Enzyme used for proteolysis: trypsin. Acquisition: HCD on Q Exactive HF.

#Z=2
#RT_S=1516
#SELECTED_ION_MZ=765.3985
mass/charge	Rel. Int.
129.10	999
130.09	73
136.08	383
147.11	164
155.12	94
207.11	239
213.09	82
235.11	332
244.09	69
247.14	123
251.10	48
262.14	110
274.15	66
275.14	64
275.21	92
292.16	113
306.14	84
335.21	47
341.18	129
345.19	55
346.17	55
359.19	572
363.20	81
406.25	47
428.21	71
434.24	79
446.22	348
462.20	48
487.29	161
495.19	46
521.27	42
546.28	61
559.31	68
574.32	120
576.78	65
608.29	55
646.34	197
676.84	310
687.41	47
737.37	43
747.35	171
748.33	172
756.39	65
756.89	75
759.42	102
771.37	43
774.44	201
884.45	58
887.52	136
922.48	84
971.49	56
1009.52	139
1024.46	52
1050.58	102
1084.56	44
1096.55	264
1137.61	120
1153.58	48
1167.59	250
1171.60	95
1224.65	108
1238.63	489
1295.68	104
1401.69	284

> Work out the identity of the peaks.
147.11 → y1
262.14 → y2
359.19 → y3
446.22 → y4
559.31 → y5
646.34 → y6
759.42 → y7
922.48 → y8
1009.52 → y9
1096.55 → y10
1167.59 → y11
1238.63 → y12
1401.69 → y13
292.16 → b2
363.20 → b3
434.24 → b4
521.27 → b5
771.37 → b7
884.45 → b8
971.49 → b9
1084.56 → b10
1171.60 → b11
129.10 → y1-18
130.09 → y1-17
341.18 → y3-18
428.21 → y4-18
274.15 → b2-18
275.14 → b2-17
345.19 → b3-18
346.17 → b3-17
1153.58 → b11-18
335.21 → a3
406.25 → a4
756.39 → precursor-18^2+
756.89 → precursor-17^2+
207.11 → YA-28 internal
213.09 → PD internal
235.11 → YA internal
251.10 → SY internal
306.14 → YAA internal
136.08 → Imm-Y

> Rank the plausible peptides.
KYAASSYLSLSPDK
Est. probability: 0.99
Other contenders: n/a